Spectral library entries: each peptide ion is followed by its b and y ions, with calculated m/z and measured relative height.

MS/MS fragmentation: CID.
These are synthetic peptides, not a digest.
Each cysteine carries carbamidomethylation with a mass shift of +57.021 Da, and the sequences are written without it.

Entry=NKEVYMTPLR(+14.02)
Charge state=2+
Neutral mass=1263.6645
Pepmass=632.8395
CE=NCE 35
    m/z (Th)      rel_int   assignment
======================================
     189.135           90           y1
     243.145          250           b2
     302.219           60           y2
     316.183           20         y5²⁺
     372.188          250           b3
     397.715           40         y6²⁺
     399.271          180           y3
     433.707           20         b7²⁺
     447.249           40         y7²⁺
     471.256          420           b4
     482.234           50         b8²⁺
     500.319          270           y4
     575.818          240         y9²⁺
     765.360          160           b6
     794.423          999           y6
     866.408          150           b7
     893.491          709           y7
     963.460           30           b8
    1022.534          899           y8
    1076.544           70           b9

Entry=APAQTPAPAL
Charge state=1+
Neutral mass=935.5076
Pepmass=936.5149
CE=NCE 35
    m/z (Th)      rel_int   assignment
======================================
     300.192          380           y3
     368.193           70           b4
     371.229           50           y4
     468.282          999           y5
     469.241          539           b5
     566.293           70           b6
     569.329          350           y6
     637.330          789           b7
     697.388          100           y7
     734.383           40           b8
     768.425           70           y8
     805.420          390           b9
     865.478          100           y9

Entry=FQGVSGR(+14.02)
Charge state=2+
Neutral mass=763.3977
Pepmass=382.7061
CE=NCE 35
    m/z (Th)      rel_int   assignment
======================================
     246.156           20           y2
     276.134          699           b2
     309.172           50         y6²⁺
     333.188          200           y3
     432.257          120           y4
     489.278          999           y5
     617.337           10           y6

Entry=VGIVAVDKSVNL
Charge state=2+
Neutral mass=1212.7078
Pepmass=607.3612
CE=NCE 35
    m/z (Th)      rel_int   assignment
======================================
     246.145          310           y2
     270.181          280           b3
     338.187           20         y6²⁺
     345.213           50           y3
     369.250          250           b4
     387.721           10         y7²⁺
     423.240           20         y8²⁺
     432.245           30           y4
     435.258           20         b9²⁺
     440.287          480           b5
     472.774           40         y9²⁺
     484.792           70        b10²⁺
     529.316           70        y10²⁺
     539.355          529           b6
     541.814          809        b11²⁺
     557.827           60        y11²⁺
     560.340          180           y5
     654.382          130           b7
     675.367          739           y6
     774.436          849           y7
     782.477          110           b8
     845.473          999           y8
     869.509          150           b9
     944.541          410           y9
     968.578          919          b10
    1057.625           20          y10
    1082.620           90          b11
    1114.647           10          y11

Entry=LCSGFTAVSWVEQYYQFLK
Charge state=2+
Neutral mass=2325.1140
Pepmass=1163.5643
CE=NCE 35
    m/z (Th)      rel_int   assignment
======================================
     407.265           70           y3
     535.324           60           y4
     565.244           30           b5
     666.292           30           b6
     698.387          180           y5
     702.353           60        y10²⁺
     737.329           50           b7
     745.869           40        y11²⁺
     830.922           10        y13²⁺
     836.397          210           b8
     861.451          230           y6
     923.429           50           b9
     983.491           10        y16²⁺
     989.509          210           y7
    1109.508           70          b10
    1118.552          509           y8
    1208.577          130          b11
    1217.620          410           y9
    1337.620           60          b12
    1403.699          270          y10
    1465.678           40          b13
    1490.731          999          y11
    1589.800          260          y12
    1628.741           90          b14
    1660.837          140          y13
    1761.885          150          y14
    1791.805           90          b15
    1908.953           30          y15
    1919.863           40          b16
    1965.974           20          y16

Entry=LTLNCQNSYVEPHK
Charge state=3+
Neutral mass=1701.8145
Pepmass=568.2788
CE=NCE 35
    m/z (Th)      rel_int   assignment
======================================
     215.139           90           b2
     305.171           10         y5²⁺
     381.224           80           y3
     386.703           30         y6²⁺
     430.219           30         y7²⁺
     442.266           30           b4
     487.241           40         y8²⁺
     510.267           70           y4
     551.270           70         y9²⁺
     602.297           10           b5
     609.336          180           y5
     631.285          140        y10²⁺
     688.307          430        y11²⁺
     730.355           20           b6
     744.849          999        y12²⁺
     772.399          100           y6
     778.862           40        b13²⁺
     795.372          220        y13²⁺
     844.398           10           b7
     859.431           40           y7
     931.430           20           b8
     973.474           20           y8
    1094.494           10           b9

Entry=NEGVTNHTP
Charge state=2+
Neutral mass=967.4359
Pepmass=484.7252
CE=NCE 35
    m/z (Th)      rel_int   assignment
======================================
     217.118           50           y2
     244.093          509           b2
     285.138           30         y5²⁺
     301.114          400           b3
     354.177           60           y3
     363.182           40         y7²⁺
     376.670           30         b7²⁺
     400.183          709           b4
     427.194          310         b8²⁺
     468.220          300           y4
     501.230           40           b5
     569.268          989           y5
     668.336          130           y6
     725.358          999           y7
     752.332           20           b7
     853.380          380           b8
     854.400           90           y8

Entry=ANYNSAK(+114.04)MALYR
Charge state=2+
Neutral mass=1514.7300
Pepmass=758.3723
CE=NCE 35
    m/z (Th)      rel_int   assignment
======================================
     338.182          639           y2
     349.151          100           b3
     451.266          689           y3
     463.194           80           b4
     483.763           30         y7²⁺
     497.724           20         b8²⁺
     522.303          709           y4
     527.279           80         y8²⁺
     533.243           70         b9²⁺
     550.226          100           b5
     584.301          190         y9²⁺
     589.785           20        b10²⁺
     621.263          140           b6
     653.344          999           y5
     665.832          749        y10²⁺
     671.316           40        b11²⁺
     722.854          170        y11²⁺
     863.401          320           b7
     895.482          559           y6
     966.519          410           y7
     994.441          220           b8
    1053.551          569           y8
    1065.478          260           b9
    1167.594          370           y9
    1178.562          330          b10
    1330.657           60          y10
    1341.626          200          b11

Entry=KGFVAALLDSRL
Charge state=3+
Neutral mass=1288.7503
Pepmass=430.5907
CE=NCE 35
    m/z (Th)      rel_int   assignment
======================================
     132.102           20           y1
     245.635           20         y4²⁺
     288.203           50           y2
     302.177          430         y5²⁺
     333.192           70           b3
     344.213          200         b7²⁺
     358.719          150         y6²⁺
     375.235          150           y3
     394.237           40         y7²⁺
     400.755          509         b8²⁺
     458.269          100         b9²⁺
     490.262          999           y4
     501.785           10        b10²⁺
     503.298           40           b5
     552.824          220        y10²⁺
     574.335          330           b6
     579.835          579        b11²⁺
     581.335           90        y11²⁺
     603.346          330           y5
     687.419          659           b7
     716.430           20           y6
     800.503           10           b8

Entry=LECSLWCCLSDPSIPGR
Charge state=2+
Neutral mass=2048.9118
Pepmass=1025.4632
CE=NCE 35
    m/z (Th)      rel_int   assignment
======================================
     329.193          629           y3
     403.165           10           b3
     442.277           30           y4
     529.309           30           y5
     603.281           30           b5
     626.362          999           y6
     631.287           10        y11²⁺
     724.326           10        y12²⁺
     741.389          210           y7
     780.869           10        y13²⁺
     789.360           60           b6
     824.385           10        y14²⁺
     828.421          160           y8
     904.400           40        y15²⁺
     941.505           50           y9
     949.391           60           b7
    1101.536          120          y10
    1109.421           30           b8
    1222.505          100           b9
    1261.566          210          y11
    1309.537           80          b10
    1424.564          589          b11
    1447.646          170          y12
    1560.730           20          y13
    1608.649           30          b13
    1721.733          969          b14

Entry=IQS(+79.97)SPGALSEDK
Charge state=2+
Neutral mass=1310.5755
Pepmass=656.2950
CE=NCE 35
    m/z (Th)      rel_int   assignment
======================================
     242.150          310           b2
     262.140           70           y2
     391.182           50           y3
     408.709           20         y8²⁺
     409.148          110           b3
     452.225           10         y9²⁺
     478.214          539           y4
     496.180           30           b4
     591.298          360           y5
     593.233           20           b5
     599.753          190        y11²⁺
     662.336           30           y6
     719.357          100           y7
     721.292           10           b7
     816.410          999           y8
     834.376           40           b8
     903.442          270           y9
     921.408           10           b9
    1050.450           30          b10
    1070.440          669          y10
    1165.477           50          b11

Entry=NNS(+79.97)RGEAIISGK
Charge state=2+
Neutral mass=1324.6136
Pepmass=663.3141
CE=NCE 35
    m/z (Th)      rel_int   assignment
======================================
     204.134           20           y2
     291.166          160           y3
     396.091           10           b3
     404.250          130           y4
     405.151           20         b7²⁺
     465.772           40         y9²⁺
     517.334           40           y5
     549.271           70        y10²⁺
     552.193           20           b4
     588.372          100           y6
     590.261           10        b11²⁺
     606.293          999        y11²⁺
     609.214          130           b5
     738.257           40           b6
     774.436           40           y8
     809.294           30           b7
     922.378           70           b8
     930.537           40           y9
    1035.462          100           b9
    1097.535           10          y10
    1122.494           10          b10
    1179.515           10          b11

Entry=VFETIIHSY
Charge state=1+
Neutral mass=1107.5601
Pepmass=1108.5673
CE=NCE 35
    m/z (Th)      rel_int   assignment
======================================
     376.187           20           b3
     406.172          390           y3
     477.234           40           b4
     519.256          200           y4
     590.318          170           b5
     632.340           60           y5
     703.403          160           b6
     733.388          110           y6
     840.461          999           b7
     862.430           60           y7
     927.493          949           b8
    1009.499           20           y8